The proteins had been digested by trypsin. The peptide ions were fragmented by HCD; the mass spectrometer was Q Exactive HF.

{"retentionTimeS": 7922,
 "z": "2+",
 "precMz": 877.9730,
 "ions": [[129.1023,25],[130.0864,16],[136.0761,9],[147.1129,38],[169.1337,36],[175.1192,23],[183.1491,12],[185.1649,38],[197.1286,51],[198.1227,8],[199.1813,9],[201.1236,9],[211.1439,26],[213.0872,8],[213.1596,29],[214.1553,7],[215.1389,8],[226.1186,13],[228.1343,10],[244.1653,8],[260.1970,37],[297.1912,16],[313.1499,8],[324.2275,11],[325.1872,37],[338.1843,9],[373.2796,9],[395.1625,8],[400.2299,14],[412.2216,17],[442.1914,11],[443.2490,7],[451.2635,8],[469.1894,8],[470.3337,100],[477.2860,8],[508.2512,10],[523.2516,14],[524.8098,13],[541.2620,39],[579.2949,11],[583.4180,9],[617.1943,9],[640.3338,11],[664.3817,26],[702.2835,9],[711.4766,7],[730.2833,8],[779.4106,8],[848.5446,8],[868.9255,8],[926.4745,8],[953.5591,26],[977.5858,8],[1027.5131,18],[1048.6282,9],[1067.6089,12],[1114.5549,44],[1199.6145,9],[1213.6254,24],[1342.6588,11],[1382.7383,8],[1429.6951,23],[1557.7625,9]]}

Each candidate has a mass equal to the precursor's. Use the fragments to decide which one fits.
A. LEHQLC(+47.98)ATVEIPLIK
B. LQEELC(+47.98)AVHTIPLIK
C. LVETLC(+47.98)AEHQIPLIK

Best fit: C
Matched b and y ions stand at 6 for A, 5 for B and 13 for C.

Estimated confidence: 90%
Identified fragments: y4 470.33, y1 147.11, a2 185.16, y2 260.20, b2 213.16, y1-H2O 129.10, y1-NH3 130.09, y9^2+ 524.81, internal IPL 324.23, internal EHQI 508.25, y5 583.42, y9 1048.63, y10 1199.61, y3 373.28, y7 848.54, y8 977.59, y6 711.48, b4 443.25